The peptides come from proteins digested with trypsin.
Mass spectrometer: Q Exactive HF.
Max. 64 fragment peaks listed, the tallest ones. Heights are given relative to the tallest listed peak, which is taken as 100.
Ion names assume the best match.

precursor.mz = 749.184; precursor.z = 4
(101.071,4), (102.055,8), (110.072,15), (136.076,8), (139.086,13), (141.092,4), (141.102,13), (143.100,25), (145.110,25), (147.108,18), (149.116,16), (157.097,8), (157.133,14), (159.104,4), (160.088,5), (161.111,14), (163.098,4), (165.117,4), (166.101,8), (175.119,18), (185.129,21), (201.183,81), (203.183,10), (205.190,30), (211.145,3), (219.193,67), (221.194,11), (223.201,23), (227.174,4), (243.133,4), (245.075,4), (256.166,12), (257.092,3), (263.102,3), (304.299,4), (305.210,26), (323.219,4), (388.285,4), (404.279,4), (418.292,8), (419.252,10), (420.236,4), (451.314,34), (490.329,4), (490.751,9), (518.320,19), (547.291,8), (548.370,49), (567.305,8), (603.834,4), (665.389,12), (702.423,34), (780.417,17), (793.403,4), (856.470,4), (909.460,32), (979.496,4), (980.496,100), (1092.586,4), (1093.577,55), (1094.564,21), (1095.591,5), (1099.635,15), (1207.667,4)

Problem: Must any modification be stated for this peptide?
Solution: Yes, the peptide is modified: an iTRAQ 8-plex tag on the N-terminus, an iTRAQ 8-plex tag on K17 and an iTRAQ 8-plex tag on K19.

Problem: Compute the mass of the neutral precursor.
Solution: The m/z less the proton mass (1.00728), all multiplied by 4, is 2992.707 Da.

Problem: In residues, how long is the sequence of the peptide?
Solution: Its length is 19 residues.

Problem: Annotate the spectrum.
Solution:
ion	m/z
y1 +K[iTRAQ8plex]	451.314
y2 +P	548.370
y7^2	702.423
b1 +[iTRAQ8plex]-N	419.252
b2 +V	518.320
b3 +F	665.389
b4 +D	780.417
b5 +E	909.460
b6 +A	980.496
b7 +I	1093.577
a2	490.329
internal LAA	256.166
E immonium	102.055
whole tag	305.210

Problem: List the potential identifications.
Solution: [iTRAQ8plex]-NVFDEAILAALEPPDNK[iTRAQ8plex]PK[iTRAQ8plex], probability 0.99

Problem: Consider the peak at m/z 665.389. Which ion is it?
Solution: Ion: b3. m/z: 665.389. Corresponds to the first 3 residues (NVF), charge 1+.